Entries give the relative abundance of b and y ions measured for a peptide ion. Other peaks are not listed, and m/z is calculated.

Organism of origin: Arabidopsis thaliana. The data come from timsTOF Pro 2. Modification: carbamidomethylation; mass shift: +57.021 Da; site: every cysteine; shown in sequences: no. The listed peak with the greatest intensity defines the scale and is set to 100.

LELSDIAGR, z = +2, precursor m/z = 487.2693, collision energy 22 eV
1) MZ 443.250 INT 43 <b(4)>
2) MZ 531.289 INT 48 <y(5)>
3) MZ 618.321 INT 39 <y(6)>
4) MZ 731.405 INT 100 <y(7)>
5) MZ 742.398 INT 10 <b(7)>
6) MZ 860.447 INT 77 <y(8)>

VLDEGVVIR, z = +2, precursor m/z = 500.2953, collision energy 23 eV
1) MZ 328.187 INT 33 <b(3)>
2) MZ 387.271 INT 14 <y(3)>
3) MZ 543.361 INT 42 <y(5)>
4) MZ 613.319 INT 28 <b(6)>
5) MZ 672.404 INT 44 <y(6)>
6) MZ 787.431 INT 100 <y(7)>
7) MZ 825.472 INT 3 <b(8)>
8) MZ 900.515 INT 28 <y(8)>

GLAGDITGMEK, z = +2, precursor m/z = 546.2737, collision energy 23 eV
1) MZ 464.217 INT 88 <y(4)>
2) MZ 527.282 INT 61 <b(6)>
3) MZ 565.265 INT 78 <y(5)>
4) MZ 628.330 INT 85 <b(7)>
5) MZ 678.349 INT 99 <y(6)>
6) MZ 793.376 INT 76 <y(7)>
7) MZ 816.392 INT 76 <b(9)>
8) MZ 850.398 INT 91 <y(8)>
9) MZ 921.435 INT 100 <y(9)>
10) MZ 945.435 INT 70 <b(10)>

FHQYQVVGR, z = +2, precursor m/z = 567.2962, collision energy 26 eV
1) MZ 285.135 INT 42 <b(2)>
2) MZ 413.193 INT 39 <b(3)>
3) MZ 430.277 INT 27 <y(4)>
4) MZ 558.336 INT 56 <y(5)>
5) MZ 576.257 INT 41 <b(4)>
6) MZ 721.399 INT 28 <y(6)>
7) MZ 803.383 INT 58 <b(6)>
8) MZ 849.458 INT 100 <y(7)>
9) MZ 902.452 INT 51 <b(7)>

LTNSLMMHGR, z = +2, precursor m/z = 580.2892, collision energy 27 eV
1) MZ 369.199 INT 84 <y(3)>
2) MZ 500.240 INT 62 <y(4)>
3) MZ 529.298 INT 49 <b(5)>
4) MZ 631.280 INT 79 <y(5)>
5) MZ 744.364 INT 100 <y(6)>
6) MZ 831.396 INT 73 <y(7)>
7) MZ 945.439 INT 60 <y(8)>
8) MZ 1046.487 INT 69 <y(9)>

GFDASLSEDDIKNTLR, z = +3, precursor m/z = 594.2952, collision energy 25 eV
1) MZ 288.203 INT 56 <y(2)>
2) MZ 503.294 INT 60 <y(4)>
3) MZ 552.288 INT 90 <y(9)++>
4) MZ 595.804 INT 58 <y(10)++>
5) MZ 631.389 INT 49 <y(5)>
6) MZ 652.346 INT 69 <y(11)++>
7) MZ 695.862 INT 63 <y(12)++>
8) MZ 731.381 INT 100 <y(13)++>
9) MZ 744.473 INT 36 <y(6)>
10) MZ 788.894 INT 85 <y(14)++>
11) MZ 859.500 INT 35 <y(7)>
12) MZ 974.527 INT 32 <y(8)>
13) MZ 1103.569 INT 25 <y(9)>

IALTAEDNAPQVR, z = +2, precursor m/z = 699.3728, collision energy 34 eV
1) MZ 274.187 INT 74 <y(2)>
2) MZ 499.299 INT 100 <y(4)>
3) MZ 570.336 INT 38 <y(5)>
4) MZ 684.379 INT 60 <y(6)>
5) MZ 799.406 INT 62 <y(7)>
6) MZ 899.447 INT 15 <b(9)>
7) MZ 928.448 INT 57 <y(8)>
8) MZ 999.485 INT 54 <y(9)>
9) MZ 1100.533 INT 55 <y(10)>
10) MZ 1213.617 INT 28 <y(11)>

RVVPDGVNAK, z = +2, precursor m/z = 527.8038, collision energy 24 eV
1) MZ 332.193 INT 41 <y(3)>
2) MZ 355.245 INT 17 <b(3)>
3) MZ 431.261 INT 91 <y(4)>
4) MZ 488.283 INT 51 <y(5)>
5) MZ 567.325 INT 100 <b(5)>
6) MZ 624.346 INT 80 <b(6)>
7) MZ 723.415 INT 42 <b(7)>
8) MZ 837.458 INT 6 <b(8)>
9) MZ 898.499 INT 18 <y(9)>
10) MZ 908.495 INT 30 <b(9)>

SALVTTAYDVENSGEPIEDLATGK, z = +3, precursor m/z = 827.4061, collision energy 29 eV
1) MZ 272.160 INT 24 <b(3)>
2) MZ 371.229 INT 66 <b(4)>
3) MZ 376.219 INT 24 <y(4)>
4) MZ 472.258 INT 100 <y(9)++>
5) MZ 472.277 INT 9 <b(5)>
6) MZ 489.303 INT 38 <y(5)>
7) MZ 573.324 INT 20 <b(6)>
8) MZ 644.361 INT 34 <b(7)>
9) MZ 733.373 INT 27 <y(7)>
10) MZ 807.425 INT 20 <b(8)>
11) MZ 922.452 INT 23 <b(9)>
12) MZ 943.509 INT 30 <y(9)>
13) MZ 954.447 INT 24 <y(18)++>
14) MZ 1105.029 INT 25 <y(21)++>
15) MZ 1129.573 INT 20 <y(11)>
16) MZ 1150.563 INT 15 <b(11)>
17) MZ 1216.606 INT 28 <y(12)>

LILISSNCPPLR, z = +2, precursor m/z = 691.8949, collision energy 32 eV
1) MZ 340.259 INT 71 <b(3)>
2) MZ 453.344 INT 100 <b(4)>
3) MZ 482.309 INT 48 <y(4)>
4) MZ 843.414 INT 80 <y(7)>
5) MZ 930.446 INT 31 <y(8)>
6) MZ 1043.530 INT 38 <y(9)>
7) MZ 1156.614 INT 60 <y(10)>
8) MZ 1208.671 INT 65 <b(11)>